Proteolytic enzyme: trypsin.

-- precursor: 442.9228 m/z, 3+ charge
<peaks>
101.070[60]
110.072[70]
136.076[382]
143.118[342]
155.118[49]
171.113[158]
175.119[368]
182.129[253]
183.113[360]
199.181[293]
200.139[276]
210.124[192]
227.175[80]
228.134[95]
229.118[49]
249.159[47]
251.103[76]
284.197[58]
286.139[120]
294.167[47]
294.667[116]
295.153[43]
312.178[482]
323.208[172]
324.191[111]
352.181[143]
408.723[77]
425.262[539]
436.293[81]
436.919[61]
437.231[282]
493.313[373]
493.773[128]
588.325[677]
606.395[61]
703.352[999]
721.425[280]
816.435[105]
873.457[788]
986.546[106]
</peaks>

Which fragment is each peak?
y1 (175.12); y2 (312.18); y3 (425.26); y4 (588.33); y4 2+ (294.67); y5 (703.35); y5 2+ (352.18); y6 (816.44); y6 2+ (408.72); y7 (873.46); y7 2+ (437.23); y8 (986.55); y8 2+ (493.77); b2 (228.13); y2-H2O (294.17); y2-NH3 (295.15); b2-H2O (210.12); b3-H2O (323.21); b3-NH3 (324.19); b4-H2O (436.29); b5-H2O (493.31); b6-H2O (606.40); b7-H2O (721.43); a1 (101.07); a2 (200.14); prec-H2O 3+ (436.92); LG-CO internal (143.12); LG internal (171.11); LL-CO internal (199.18); LL internal (227.18); LD internal (229.12); LLG internal (284.20); GLD internal (286.14); imm. H (110.07); imm. Y (136.08)

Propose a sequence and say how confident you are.
QVLLGLDYLHR
Probability correct: 0.99
Could also be: none